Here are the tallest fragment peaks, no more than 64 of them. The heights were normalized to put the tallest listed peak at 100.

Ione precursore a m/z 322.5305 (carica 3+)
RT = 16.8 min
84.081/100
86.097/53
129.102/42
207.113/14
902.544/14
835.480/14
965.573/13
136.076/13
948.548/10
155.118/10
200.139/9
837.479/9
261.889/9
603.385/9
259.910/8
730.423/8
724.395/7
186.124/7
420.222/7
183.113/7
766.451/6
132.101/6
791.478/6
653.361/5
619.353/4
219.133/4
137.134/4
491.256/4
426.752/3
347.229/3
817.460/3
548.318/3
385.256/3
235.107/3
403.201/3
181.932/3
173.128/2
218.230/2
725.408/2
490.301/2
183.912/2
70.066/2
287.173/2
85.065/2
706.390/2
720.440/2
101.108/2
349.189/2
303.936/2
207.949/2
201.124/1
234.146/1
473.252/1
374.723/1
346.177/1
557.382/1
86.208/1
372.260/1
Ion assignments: {"132.10": "y1 +I", "219.13": "y2 +S", "347.23": "y3 +K", "603.39": "y6 +GKA", "766.45": "y7 +Y", "837.48": "y8 +A", "200.14": "b2 +KA", "420.22": "b4 +YG", "548.32": "b5 +K", "619.35": "b6 +A", "201.12": "y2-18", "374.72": "y7-18^2", "183.11": "b2-17", "346.18": "b3-17", "403.20": "b4-17", "730.42": "b7-17", "817.46": "b8-17", "101.11": "a1", "965.57": "p", "349.19": "YGK internal", "385.26": "GKAK internal", "84.08": "Imm-K-17", "86.10": "Imm-L/I", "136.08": "Imm-Y"}
Proposed peptides:
* KAYGKAKSI - 0.99
Modified residues: none | Calculated monoisotopic mass: 964.5706 Da | Intensity explained: 59% | Backbone bonds with an ion: 8 of 8 | Measured neutral mass: 964.570 Da | Residues the ladder does not order: none

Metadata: This sample is of Homo sapiens origin. The sample: extract: MHC class I immunoprecipitated peptides. No protease was added before measurement. Spectra were acquired on orbitrap.